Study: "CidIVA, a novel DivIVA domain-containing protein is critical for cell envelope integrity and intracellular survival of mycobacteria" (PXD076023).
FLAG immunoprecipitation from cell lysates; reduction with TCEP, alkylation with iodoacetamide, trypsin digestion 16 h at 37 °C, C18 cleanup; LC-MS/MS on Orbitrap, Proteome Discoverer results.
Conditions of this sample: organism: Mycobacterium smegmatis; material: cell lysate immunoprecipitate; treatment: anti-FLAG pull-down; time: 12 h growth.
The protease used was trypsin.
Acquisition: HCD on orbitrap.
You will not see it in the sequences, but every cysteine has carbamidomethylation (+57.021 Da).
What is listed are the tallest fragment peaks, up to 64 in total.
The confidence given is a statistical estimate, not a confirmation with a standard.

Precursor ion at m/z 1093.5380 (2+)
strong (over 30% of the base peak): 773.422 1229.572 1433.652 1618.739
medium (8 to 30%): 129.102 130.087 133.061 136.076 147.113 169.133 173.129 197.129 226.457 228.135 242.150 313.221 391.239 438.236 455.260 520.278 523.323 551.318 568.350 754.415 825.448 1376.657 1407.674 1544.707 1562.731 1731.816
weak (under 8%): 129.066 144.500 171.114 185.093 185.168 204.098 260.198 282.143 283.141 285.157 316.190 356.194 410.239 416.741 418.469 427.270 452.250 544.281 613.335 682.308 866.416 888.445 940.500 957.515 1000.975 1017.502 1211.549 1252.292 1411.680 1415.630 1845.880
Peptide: LGAVNLGQGFPDEDGPVEMLK
Estimated confidence: near certain
Modified residues: none
Molecular formula: C96H152N24O32S
Precursor mass error: -5.1 ppm
Cleavages seen: 15 of 20
Measured neutral mass: 2185.061 Da
Order taken from the database: L1-G2, G7-Q8, P11-D12, G15-V17
Matched peaks:
129.07: internal GA
129.10: y1-H2O
130.09: y1-NH3
147.11: y1
169.13: internal PV-CO
171.11: b2
197.13: internal PV
228.14: internal NL
242.15: b3
260.20: y2
285.16: internal AVN
356.19: internal LGQG
391.24: y3
427.27: a5
438.24: b5-NH3
455.26: b5
520.28: y4
551.32: b6-NH3
568.35: b6
773.42: y7
866.42: y16 2+
888.45: y8
940.50: b10-NH3
957.52: b10
1017.50: y9
1211.55: y11-H2O
1229.57: y11
1376.66: y12
1415.63: y13-H2O
1433.65: y13
1544.71: y14-NH3
1618.74: y15
1731.82: y16
1845.88: y17